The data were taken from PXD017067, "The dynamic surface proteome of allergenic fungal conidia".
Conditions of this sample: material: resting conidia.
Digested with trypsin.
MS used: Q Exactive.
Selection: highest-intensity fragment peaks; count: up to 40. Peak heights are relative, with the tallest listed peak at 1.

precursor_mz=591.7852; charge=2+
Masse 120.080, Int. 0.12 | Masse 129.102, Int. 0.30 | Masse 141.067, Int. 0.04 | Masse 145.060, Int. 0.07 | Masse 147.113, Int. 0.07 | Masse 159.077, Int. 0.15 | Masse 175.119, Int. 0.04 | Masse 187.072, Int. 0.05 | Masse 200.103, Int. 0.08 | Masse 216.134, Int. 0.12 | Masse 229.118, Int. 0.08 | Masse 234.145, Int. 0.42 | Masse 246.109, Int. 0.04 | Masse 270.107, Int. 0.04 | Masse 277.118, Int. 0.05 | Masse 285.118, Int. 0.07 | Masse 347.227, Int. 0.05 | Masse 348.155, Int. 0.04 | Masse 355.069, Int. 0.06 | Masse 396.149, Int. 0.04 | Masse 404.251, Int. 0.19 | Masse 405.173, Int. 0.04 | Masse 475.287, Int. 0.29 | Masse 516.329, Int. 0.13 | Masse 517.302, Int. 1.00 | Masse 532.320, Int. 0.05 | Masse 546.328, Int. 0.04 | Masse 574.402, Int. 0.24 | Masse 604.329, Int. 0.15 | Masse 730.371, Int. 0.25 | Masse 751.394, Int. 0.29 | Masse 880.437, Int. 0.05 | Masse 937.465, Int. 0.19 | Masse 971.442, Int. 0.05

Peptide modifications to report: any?
Modifications to report: none.

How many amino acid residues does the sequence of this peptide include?
The peptide is 12 residues long.

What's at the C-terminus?
Residue: lysine (K).

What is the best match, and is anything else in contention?
SGTGEFEAGISK
Certainty: 99%

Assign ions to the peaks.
[(234.145, "y2"), (129.102, "y1-H2O"), (475.287, "y5"), (751.394, "y7"), (937.465, "y9"), (404.251, "y4"), (159.077, "internal GT"), (604.329, "y6"), (216.134, "y2-H2O"), (120.080, "imm(F)"), (145.060, "b2"), (285.118, "b4-H2O"), (147.113, "y1"), (347.227, "y3"), (277.118, "internal EF"), (187.072, "internal GE"), (880.437, "y8"), (405.173, "internal FEAG"), (246.109, "b3"), (141.067, "internal GT-H2O"), (348.155, "internal FEA")]